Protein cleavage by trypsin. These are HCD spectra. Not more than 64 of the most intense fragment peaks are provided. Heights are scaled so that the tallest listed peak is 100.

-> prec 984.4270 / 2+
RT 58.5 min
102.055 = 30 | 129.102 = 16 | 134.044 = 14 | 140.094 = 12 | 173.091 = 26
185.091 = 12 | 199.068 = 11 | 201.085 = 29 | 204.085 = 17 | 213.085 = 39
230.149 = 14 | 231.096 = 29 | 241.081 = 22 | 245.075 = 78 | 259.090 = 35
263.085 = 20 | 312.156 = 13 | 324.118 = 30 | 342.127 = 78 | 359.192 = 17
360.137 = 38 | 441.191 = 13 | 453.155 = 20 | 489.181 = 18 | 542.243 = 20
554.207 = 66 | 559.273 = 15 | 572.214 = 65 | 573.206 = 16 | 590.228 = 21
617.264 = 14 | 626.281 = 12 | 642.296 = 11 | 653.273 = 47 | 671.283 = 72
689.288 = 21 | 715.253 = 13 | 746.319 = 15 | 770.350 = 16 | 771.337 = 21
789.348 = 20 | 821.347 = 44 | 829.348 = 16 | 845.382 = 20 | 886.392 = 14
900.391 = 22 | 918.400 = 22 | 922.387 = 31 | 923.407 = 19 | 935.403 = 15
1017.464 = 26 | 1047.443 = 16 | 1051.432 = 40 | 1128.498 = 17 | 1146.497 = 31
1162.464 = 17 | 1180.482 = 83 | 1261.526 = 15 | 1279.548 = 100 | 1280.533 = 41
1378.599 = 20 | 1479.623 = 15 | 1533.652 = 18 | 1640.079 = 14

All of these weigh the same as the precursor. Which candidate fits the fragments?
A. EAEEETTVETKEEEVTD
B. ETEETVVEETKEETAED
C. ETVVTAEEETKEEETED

Option B. Matched b and y ions: 2 for A, 14 for B and 3 for C.

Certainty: secure
Assignments:
y11 1279.548
y10 1180.482
y2-H2O 245.075
b3-H2O 342.127
b6-H2O 671.283
b5-H2O 572.214
y7 821.347
y9 1051.432
b2-H2O 213.085
b3 360.137
internal EE 259.090
y8 922.387
a1 102.055
internal AE 201.085
b2 231.096
internal TA 173.091
internal EE-H2O 241.081
b6 689.288
b5 590.228
y12 1378.599
y2 263.085
b4 489.181
b13 1533.652
internal ETK 359.192
y10-H2O 1162.464
b7-H2O 770.350
y11-H2O 1261.526
y1 134.044
internal TK 230.149